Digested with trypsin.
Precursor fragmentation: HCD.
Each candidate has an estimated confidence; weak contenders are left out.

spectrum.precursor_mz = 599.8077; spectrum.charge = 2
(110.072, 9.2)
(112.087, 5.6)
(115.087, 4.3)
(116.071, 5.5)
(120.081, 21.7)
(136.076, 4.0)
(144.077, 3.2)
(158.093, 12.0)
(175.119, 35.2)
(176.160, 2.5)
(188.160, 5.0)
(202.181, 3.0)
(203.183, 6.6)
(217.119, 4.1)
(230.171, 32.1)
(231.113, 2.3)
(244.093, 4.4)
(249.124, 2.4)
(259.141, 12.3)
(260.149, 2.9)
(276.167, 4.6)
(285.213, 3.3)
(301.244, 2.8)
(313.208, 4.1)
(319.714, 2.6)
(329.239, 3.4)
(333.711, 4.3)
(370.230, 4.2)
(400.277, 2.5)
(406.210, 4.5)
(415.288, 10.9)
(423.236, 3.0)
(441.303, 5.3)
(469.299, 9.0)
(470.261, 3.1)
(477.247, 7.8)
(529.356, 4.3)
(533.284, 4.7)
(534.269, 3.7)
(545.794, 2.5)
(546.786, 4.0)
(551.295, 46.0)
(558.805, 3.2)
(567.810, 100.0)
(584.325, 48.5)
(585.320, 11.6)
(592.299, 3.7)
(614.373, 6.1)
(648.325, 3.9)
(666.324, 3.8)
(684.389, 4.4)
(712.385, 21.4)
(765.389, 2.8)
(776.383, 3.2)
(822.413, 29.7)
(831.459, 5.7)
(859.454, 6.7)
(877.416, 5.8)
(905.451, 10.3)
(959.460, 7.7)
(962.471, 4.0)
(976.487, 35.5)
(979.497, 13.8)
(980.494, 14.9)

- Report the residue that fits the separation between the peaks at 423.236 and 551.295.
  Observed difference: 128.059. Matching residue: glutamine (Q). Residue mass: 128.059.

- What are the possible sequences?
  [TMT6plex]-M[Oxidation]GVDQFTR (prob. 99%)

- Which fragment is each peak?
  567.810 parent-CH4SO²⁺; 584.325 b4-CH4SO; 551.295 y4; 175.119 y1; 230.171 whole tag; 822.413 y7; 120.081 immonium F; 712.385 b5-CH4SO; 259.141 y2-NH3; 158.093 y1-NH3; 469.299 b3-CH4SO; 859.454 b6-CH4SO; 112.087 immonium R-NH3; 533.284 y4-H2O; 276.167 y2; 406.210 y3-NH3; 370.230 b2-CH4SO; 648.325 b4; 666.324 y5; 534.269 y4-NH3; 776.383 b5; 423.236 y3; 765.389 y6

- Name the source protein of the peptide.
  RH24570p (CG2907, Q8IGG7), residues 172 to 179 (not unique: other genes encoding it, 1).

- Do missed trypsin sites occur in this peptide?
  There are none.

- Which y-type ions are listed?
  y1, y2, y3, y4, y5, y6 and y7.